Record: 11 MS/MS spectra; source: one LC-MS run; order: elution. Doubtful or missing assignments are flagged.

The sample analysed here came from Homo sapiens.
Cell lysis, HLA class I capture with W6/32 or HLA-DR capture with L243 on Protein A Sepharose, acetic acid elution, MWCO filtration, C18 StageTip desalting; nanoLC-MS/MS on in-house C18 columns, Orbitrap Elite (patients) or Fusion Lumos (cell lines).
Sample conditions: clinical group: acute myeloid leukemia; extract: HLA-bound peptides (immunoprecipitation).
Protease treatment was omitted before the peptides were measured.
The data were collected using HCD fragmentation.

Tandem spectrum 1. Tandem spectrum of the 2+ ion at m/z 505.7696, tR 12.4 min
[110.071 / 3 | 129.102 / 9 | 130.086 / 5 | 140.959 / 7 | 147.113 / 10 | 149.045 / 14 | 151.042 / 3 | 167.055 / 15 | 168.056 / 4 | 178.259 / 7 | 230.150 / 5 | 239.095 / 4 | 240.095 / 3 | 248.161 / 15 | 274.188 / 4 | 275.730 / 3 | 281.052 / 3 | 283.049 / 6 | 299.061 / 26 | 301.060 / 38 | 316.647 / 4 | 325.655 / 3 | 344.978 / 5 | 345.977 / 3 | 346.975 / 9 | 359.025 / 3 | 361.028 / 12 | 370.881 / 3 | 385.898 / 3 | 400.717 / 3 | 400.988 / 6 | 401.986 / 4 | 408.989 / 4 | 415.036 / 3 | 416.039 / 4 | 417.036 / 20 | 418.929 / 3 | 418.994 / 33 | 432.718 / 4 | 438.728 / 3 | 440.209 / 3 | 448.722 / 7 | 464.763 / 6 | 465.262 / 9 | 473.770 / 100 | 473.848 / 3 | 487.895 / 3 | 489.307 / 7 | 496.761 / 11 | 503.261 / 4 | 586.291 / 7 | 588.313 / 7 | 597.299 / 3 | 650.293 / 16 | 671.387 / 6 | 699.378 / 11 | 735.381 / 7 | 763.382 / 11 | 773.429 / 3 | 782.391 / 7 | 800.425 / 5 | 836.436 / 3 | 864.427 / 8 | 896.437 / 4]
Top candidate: no peptide assigned

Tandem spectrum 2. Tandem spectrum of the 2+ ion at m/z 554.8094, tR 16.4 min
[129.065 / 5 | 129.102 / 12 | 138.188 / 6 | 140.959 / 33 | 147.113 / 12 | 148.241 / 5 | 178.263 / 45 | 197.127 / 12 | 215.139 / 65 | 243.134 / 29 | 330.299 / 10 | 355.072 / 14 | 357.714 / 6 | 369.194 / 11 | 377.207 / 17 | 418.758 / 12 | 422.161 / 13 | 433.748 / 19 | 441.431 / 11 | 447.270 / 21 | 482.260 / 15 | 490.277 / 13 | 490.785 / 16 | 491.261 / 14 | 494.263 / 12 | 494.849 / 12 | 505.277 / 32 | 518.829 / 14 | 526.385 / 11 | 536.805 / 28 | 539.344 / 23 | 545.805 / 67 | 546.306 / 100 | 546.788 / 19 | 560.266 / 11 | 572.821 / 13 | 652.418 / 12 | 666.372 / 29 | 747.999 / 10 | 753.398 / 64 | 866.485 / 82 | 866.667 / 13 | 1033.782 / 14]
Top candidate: EIISPRHEK, probability 85% or another sequence or form, probability 15%
Formula: C48H81N15O15
Backbone bonds with an ion: 4 of 8
Order taken from the database: E1-I2, P5-E8
Marked peaks: 129.10 y1-18, 147.11 y1, 215.14 a2, 243.13 b2, 377.21 y6(2+), 433.75 y7(2+), 545.81 prec-18(2+), 546.31 prec-17(2+), 666.37 y5, 753.40 y6, 866.49 y7

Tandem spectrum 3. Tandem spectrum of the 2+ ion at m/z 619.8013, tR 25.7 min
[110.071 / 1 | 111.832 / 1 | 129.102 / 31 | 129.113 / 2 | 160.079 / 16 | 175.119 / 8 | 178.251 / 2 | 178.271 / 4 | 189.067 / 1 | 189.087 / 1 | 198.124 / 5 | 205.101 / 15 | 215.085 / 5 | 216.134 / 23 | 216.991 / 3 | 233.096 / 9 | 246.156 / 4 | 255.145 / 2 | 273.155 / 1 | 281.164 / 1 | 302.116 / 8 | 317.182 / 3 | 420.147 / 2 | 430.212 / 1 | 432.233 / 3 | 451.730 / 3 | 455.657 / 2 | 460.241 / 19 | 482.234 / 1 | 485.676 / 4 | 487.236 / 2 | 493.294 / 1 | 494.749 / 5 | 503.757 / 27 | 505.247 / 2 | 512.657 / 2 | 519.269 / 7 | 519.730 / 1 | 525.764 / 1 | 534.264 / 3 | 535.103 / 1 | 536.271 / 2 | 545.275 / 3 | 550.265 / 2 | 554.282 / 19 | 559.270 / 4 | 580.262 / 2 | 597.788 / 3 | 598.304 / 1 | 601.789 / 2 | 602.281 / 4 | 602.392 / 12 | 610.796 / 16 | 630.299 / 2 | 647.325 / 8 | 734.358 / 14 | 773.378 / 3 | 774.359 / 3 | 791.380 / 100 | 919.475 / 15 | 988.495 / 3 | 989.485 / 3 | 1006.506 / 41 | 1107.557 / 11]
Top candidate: TFQASGQALCRG, probability 65% or another sequence or form, probability 35%
Marked peaks: 129.11 imm R, 430.21 b4-18, 487.24 y10-17(2+), 519.27 y5, 610.80 prec-18(2+), 630.30 y6-17, 647.33 y6, 773.38 y8-18, 774.36 y8-17, 791.38 b8

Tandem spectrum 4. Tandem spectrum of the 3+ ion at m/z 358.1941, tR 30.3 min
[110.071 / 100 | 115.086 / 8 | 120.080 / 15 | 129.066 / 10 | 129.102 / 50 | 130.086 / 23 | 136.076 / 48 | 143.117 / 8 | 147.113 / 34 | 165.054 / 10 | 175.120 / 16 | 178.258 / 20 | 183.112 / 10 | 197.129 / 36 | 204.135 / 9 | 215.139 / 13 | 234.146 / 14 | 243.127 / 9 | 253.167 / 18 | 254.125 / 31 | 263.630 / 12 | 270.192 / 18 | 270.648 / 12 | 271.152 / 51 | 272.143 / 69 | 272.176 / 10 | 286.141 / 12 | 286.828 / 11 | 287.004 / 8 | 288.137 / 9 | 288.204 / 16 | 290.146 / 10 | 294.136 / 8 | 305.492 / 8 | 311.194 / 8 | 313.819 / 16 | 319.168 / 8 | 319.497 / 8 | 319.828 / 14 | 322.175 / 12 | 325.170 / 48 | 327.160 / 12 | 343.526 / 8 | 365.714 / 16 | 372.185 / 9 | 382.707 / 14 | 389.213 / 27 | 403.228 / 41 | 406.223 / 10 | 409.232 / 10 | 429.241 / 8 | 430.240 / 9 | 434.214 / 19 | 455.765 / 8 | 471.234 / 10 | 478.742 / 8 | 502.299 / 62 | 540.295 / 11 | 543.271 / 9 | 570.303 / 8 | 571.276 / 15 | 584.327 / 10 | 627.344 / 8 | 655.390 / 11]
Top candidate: QLFLSYSSK, probability 35% or KPSEELVDR, probability 25% or another sequence or form, probability 40%
Marked peaks for the first candidate: 120.08 imm F, 129.10 y1-18, 130.09 y1-17, 136.08 imm Y, 147.11 y1, 234.15 y2, 286.14 y5(2+), 372.19 b3-17, 389.21 b3, 502.30 b4, 571.28 y5

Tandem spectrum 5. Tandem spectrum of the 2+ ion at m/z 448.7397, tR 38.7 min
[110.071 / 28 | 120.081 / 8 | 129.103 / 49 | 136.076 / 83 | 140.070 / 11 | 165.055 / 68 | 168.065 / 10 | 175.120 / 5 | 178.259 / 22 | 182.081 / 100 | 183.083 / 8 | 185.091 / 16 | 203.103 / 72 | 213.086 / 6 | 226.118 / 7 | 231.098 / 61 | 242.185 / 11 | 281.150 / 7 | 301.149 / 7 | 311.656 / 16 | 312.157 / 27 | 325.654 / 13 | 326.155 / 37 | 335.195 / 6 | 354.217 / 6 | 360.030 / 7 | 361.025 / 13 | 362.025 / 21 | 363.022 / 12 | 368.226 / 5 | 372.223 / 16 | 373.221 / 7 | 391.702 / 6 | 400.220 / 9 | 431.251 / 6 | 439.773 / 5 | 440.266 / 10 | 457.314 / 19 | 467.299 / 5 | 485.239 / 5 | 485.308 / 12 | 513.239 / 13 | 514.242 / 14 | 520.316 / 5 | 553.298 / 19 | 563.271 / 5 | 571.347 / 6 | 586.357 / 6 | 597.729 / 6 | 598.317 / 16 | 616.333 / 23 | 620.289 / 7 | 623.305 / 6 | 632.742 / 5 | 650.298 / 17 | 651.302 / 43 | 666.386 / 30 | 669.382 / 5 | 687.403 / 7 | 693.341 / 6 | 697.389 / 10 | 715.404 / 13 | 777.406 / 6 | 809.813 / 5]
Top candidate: TEIKGSVY, probability 75% or another sequence or form, probability 25%
Marked peaks: 136.08 imm Y, 182.08 y1, 183.08 y1 isotope, 203.10 a2, 213.09 b2-18, 231.10 b2, 281.15 y2, 372.22 int KGSV, 553.30 y5, 598.32 b6-18, 616.33 b6, 666.39 y6, 687.40 a7, 697.39 b7-18, 715.40 b7, 777.41 y7-18

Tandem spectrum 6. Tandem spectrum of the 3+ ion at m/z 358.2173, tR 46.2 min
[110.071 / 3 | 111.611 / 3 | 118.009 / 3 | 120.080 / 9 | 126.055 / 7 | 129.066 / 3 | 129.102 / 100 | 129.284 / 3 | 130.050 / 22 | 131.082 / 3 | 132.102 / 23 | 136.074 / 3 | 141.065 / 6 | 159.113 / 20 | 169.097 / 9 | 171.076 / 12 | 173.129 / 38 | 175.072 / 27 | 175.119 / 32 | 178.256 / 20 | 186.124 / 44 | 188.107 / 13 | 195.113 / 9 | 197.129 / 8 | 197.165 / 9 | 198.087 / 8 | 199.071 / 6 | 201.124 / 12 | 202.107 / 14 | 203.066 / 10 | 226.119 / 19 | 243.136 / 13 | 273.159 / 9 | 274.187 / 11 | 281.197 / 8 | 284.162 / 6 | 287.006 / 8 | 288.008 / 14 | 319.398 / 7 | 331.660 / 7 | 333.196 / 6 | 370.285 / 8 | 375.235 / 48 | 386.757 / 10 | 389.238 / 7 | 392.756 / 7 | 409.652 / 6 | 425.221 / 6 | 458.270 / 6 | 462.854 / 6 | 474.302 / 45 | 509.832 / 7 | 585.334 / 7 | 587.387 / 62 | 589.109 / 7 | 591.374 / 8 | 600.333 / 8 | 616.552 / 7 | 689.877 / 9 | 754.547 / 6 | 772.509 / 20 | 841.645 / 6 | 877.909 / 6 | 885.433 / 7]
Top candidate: unassigned

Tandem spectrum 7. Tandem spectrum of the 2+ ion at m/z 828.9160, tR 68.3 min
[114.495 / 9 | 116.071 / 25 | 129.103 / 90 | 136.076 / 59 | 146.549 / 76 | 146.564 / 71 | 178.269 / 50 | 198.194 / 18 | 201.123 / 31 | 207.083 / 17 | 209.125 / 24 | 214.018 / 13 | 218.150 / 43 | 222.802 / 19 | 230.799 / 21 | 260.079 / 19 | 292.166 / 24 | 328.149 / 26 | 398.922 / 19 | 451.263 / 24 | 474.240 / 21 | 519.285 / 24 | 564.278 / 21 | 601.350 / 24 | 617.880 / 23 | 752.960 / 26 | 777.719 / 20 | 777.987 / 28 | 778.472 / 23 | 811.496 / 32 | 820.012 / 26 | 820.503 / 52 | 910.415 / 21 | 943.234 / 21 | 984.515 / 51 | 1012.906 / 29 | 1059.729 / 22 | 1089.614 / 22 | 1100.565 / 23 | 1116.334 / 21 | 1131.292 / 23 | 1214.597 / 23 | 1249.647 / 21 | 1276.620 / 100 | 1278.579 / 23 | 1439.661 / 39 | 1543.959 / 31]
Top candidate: no confident match

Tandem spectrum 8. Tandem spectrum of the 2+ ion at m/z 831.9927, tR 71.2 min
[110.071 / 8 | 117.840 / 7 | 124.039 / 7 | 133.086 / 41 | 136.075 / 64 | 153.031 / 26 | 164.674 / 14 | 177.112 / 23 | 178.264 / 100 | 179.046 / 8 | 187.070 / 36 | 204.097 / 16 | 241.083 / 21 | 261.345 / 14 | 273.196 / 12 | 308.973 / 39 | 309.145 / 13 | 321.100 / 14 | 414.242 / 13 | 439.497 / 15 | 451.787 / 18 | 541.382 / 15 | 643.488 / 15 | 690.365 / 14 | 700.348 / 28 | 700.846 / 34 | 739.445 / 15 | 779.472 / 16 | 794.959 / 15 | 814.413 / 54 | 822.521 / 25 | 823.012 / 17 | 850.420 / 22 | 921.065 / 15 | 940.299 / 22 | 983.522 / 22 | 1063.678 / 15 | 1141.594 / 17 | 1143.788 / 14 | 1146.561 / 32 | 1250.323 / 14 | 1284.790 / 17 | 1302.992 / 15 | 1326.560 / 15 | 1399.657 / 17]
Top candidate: no peptide assigned

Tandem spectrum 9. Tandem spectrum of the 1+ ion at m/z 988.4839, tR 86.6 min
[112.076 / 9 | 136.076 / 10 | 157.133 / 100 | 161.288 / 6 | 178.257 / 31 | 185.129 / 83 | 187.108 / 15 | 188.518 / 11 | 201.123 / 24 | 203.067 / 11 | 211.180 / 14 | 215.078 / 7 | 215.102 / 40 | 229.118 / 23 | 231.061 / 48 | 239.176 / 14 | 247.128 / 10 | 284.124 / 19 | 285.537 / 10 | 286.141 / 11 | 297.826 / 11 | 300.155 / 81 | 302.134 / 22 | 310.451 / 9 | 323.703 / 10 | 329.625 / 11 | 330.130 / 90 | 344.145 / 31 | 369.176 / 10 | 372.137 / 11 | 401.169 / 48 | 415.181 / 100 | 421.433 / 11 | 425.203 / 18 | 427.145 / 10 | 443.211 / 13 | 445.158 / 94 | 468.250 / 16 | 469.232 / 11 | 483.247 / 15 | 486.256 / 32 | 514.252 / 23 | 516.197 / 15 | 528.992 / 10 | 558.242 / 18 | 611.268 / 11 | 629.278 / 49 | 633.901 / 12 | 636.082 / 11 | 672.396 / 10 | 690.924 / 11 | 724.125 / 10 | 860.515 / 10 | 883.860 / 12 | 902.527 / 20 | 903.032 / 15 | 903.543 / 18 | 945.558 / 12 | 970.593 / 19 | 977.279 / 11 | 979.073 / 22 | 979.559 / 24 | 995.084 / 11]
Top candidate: AIDDVDIDL, probability 95%
Formula: C42H69N9O18
Backbone bonds with an ion: 6 of 8
Order taken from the database: A1-I2, D8-L9
Marked peaks: 157.13 a2, 185.13 b2, 229.12 y2-18, 247.13 y2, 300.16 b3, 330.13 int DDV, 344.15 int IDD, 415.18 b4, 443.21 int IDDV, 445.16 int DDVD, 486.26 a5, 514.25 b5, 611.27 b6-18, 629.28 b6

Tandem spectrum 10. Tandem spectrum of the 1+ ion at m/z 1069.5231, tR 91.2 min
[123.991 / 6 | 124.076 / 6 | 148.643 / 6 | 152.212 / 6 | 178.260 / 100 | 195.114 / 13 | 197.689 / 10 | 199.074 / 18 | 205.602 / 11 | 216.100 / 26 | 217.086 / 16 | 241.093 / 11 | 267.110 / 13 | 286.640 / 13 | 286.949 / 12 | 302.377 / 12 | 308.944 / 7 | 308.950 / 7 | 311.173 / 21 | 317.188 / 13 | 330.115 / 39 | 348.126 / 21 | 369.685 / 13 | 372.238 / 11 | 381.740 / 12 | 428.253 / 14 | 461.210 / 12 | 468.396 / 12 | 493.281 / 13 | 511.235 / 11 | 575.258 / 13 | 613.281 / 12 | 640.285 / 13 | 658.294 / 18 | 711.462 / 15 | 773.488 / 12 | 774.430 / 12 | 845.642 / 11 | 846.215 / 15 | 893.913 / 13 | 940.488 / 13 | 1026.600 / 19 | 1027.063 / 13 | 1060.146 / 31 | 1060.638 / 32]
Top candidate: ESMLNTVLY, probability 90%
Formula: C47H76N10O16S
Backbone bonds with an ion: 5 of 8
Order taken from the database: T6-Y9
Marked peaks: 217.09 b2, 348.13 b3, 461.21 b4, 575.26 b5, 658.29 b6-18, 940.49 y8

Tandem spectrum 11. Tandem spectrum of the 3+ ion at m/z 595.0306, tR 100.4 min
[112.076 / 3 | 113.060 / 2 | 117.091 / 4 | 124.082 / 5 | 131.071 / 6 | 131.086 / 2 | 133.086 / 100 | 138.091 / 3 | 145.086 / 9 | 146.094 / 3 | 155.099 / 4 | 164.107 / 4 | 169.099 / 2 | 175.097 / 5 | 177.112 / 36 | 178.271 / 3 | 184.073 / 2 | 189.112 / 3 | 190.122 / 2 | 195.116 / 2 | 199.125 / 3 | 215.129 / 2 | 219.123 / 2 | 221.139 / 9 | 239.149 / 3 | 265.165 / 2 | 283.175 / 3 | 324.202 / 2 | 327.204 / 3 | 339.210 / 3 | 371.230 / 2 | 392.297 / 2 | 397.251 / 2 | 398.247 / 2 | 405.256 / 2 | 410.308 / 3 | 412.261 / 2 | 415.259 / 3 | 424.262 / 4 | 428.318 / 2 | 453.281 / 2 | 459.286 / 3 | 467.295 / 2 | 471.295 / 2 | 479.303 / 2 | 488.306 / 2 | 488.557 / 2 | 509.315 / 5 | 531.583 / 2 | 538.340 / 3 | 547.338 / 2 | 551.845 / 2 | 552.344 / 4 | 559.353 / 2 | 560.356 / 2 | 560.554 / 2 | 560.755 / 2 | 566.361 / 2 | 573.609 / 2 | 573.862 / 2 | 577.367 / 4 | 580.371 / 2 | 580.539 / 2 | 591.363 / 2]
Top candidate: not identified